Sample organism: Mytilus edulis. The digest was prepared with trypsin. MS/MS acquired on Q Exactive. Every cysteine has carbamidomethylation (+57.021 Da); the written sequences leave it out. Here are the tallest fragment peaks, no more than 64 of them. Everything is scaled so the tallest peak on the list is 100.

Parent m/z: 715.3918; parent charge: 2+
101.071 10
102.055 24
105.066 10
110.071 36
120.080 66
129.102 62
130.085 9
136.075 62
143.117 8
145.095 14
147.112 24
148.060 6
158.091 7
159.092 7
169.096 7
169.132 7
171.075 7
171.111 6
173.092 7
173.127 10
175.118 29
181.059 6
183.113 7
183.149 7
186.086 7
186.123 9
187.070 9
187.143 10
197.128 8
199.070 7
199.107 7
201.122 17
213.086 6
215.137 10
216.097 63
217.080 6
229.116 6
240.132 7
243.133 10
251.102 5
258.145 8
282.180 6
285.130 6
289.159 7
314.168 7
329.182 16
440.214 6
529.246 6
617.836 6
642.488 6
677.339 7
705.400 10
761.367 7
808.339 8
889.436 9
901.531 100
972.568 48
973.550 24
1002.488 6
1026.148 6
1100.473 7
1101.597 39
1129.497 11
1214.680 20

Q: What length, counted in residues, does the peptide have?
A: Length: 13 residues.

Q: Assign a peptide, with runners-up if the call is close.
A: SQLEAPVAAFQIR (almost certain)

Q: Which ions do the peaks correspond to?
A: [(175.12, "y1"), (705.40, "y6"), (901.53, "y8"), (972.57, "y9"), (1101.60, "y10"), (1214.68, "y11"), (216.10, "b2"), (329.18, "b3"), (158.09, "y1-NH3"), (199.07, "b2-NH3"), (440.21, "b4-H2O"), (143.12, "int(VA-CO)"), (169.10, "int(AP)"), (169.13, "int(PV-CO)"), (171.11, "int(VA)"), (197.13, "int(PV)"), (215.14, "int(LE-CO)"), (243.13, "int(LE)"), (314.17, "int(LEA)"), (101.07, "Q immonium"), (102.06, "E immonium"), (120.08, "F immonium")]